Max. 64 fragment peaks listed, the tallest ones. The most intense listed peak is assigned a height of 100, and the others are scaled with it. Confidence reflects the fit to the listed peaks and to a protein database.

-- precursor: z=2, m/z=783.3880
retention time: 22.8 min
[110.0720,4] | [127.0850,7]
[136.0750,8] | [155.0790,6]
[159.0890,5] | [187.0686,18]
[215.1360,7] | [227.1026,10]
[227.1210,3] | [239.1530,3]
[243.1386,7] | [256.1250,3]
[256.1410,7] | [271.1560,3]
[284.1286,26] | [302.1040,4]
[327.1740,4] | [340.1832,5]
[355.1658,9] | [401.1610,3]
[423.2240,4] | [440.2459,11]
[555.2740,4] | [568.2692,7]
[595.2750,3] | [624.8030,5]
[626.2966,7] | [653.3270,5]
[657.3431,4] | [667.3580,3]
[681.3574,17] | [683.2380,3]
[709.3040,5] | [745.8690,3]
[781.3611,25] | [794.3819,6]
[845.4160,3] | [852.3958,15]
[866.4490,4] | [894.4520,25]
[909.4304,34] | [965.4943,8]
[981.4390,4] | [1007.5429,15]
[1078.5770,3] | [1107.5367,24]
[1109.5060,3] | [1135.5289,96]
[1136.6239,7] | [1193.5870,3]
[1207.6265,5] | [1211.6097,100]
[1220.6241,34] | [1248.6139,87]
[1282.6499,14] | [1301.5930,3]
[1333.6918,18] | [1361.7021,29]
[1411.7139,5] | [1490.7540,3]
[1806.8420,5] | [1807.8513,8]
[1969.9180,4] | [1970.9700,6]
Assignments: 657.3431 [y6+]; 1211.6097 [y10+]; 1282.6499 [y11+ +A]; 1411.7139 [y12+ +E]; 155.0790 [b2+ +GP]; 284.1286 [b3+ +E]; 355.1658 [b4+ +A]; 794.3819 [b7+ +PWR]; 909.4304 [b8+ +D]; 1135.5289 [b10+ +PE]; 568.2692 [b10++]; 1248.6139 [b11+ +L]; 624.8030 [b11++]; 1361.7021 [b12+ +L]; 681.3574 [b12++]; 1490.7540 [b13+ +E]; 745.8690 [b13++]; 187.0686 [y2-H2O+]; 1193.5870 [y10-H2O+]; 127.0850 [a2+]; 256.1250 [a3+]; 327.1740 [a4+]; 1107.5367 [a10+]; 1220.6241 [a11+]; 1333.6918 [a12+]; 227.1026 [PE internal]; 243.1386 [EL internal]; 440.2459 [PWR internal]; 555.2740 [PWRD internal]; 781.3611 [PWRDPE internal]; 159.0890 [immonium W]
Sequence: GPEAPWRDPELLEG
Match confidence: confident, 99%
Monoisotopic mass: 1564.7522 Da
Cleavages seen: 9 of 13
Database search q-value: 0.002
Species: Homo sapiens
Measured neutral mass: 1564.761 Da

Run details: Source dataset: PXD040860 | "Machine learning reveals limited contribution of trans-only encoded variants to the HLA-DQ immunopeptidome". The sample originates from Homo sapiens. Sample details: run type: fraction series; strain: IHW09004; material: HLA-homozygous B lymphoblastoid cells; medium: RPMI with 15% fetal bovine serum and sodium pyruvate; extract: HLA-DQ-bound peptides (SPVL3 antibody affinity eluate); fraction: RP-HPLC fraction 23. The peptides were measured without protease digestion. The instrument was TripleTOF 5600.